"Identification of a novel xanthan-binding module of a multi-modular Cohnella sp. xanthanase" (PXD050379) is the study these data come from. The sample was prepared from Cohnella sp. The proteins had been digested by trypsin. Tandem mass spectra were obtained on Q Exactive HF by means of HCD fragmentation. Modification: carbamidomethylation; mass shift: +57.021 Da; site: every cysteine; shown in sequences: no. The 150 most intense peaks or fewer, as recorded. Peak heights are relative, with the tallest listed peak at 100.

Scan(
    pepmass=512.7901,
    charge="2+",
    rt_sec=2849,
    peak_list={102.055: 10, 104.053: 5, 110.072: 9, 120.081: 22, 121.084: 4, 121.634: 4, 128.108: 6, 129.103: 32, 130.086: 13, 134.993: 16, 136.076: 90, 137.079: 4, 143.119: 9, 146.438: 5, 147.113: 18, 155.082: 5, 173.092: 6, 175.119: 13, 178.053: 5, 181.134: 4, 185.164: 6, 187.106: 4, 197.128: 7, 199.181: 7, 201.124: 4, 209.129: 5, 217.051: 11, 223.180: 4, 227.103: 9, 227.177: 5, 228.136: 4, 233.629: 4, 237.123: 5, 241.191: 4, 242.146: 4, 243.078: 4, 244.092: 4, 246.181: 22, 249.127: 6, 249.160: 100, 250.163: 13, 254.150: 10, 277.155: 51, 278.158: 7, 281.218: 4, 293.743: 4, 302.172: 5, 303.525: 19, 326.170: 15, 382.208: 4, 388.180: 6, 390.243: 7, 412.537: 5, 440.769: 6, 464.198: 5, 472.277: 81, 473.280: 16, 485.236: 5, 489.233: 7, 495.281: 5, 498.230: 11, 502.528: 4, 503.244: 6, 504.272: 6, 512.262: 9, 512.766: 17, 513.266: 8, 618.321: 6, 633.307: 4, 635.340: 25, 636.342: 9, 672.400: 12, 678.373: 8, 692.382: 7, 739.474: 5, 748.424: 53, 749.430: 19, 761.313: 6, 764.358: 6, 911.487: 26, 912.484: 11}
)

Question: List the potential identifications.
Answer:
- IYLYPEVK (0.99)

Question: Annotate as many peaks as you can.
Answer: 102.06 (Imm-E), 129.10 (y1-18), 130.09 (y1-17), 136.08 (Imm-Y), 137.08 (Imm-Y+i), 147.11 (y1), 227.10 (internal PE), 246.18 (y2), 249.16 (a2), 250.16 (a2+i), 277.16 (b2), 278.16 (b2+i), 326.17 (internal PEV), 390.24 (b3), 472.28 (y4), 473.28 (y4+i), 489.23 (internal YPEV), 504.27 (precursor-17^2), 635.34 (y5), 636.34 (y5+i), 748.42 (y6), 749.43 (y6+i), 911.49 (y7), 912.48 (y7+i)

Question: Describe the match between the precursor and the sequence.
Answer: Computed m/z 512.7893, giving +1.5 ppm error.

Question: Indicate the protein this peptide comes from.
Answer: Lrp/AsnC family transcriptional regulator (KB449_06660, A0ABT6TFM0, Cohnella hashimotonis), residues 87 to 94.

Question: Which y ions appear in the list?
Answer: y1, y2, y4, y5, y6 and y7.